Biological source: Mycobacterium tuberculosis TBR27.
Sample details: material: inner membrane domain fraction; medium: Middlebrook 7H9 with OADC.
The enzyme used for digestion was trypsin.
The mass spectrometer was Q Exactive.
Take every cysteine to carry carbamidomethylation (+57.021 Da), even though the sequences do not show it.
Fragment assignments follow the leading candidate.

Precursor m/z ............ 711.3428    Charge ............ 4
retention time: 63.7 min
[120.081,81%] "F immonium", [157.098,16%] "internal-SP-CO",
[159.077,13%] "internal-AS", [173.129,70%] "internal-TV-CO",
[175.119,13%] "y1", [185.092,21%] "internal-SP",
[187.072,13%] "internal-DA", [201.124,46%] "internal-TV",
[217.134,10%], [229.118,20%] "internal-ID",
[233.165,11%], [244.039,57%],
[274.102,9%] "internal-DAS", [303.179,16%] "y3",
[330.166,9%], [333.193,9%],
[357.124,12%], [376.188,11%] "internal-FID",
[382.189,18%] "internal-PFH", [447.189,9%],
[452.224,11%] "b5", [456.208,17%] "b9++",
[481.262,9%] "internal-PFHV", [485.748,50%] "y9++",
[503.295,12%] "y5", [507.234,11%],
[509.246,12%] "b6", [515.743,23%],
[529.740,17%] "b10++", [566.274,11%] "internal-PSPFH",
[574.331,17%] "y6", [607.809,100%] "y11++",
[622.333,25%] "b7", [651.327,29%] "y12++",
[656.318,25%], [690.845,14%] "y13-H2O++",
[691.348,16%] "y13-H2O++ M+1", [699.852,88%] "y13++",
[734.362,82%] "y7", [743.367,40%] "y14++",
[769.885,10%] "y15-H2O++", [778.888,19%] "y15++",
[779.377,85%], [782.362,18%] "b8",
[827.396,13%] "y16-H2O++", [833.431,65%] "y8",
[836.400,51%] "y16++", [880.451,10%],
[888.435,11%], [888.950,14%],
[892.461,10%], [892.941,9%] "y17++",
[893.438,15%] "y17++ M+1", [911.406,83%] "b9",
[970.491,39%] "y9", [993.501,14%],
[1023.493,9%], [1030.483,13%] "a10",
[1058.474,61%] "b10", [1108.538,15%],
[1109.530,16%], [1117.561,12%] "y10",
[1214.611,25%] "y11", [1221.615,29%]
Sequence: AATAHGLCEFIDASPSPFHVCATVAGR (0.99)
Modified residues: only the fixed ones
Monoisotopic mass: 2841.3327 Da
Explained intensity: 77%
Bonds covered: 20 of 26
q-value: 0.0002
Protein: Probable M18 family aminopeptidase 2 (apeB, P9WHT1)
Neutral mass: 2841.342 Da
Residues the ladder does not order: A1-H5, T23-V24, A25-G26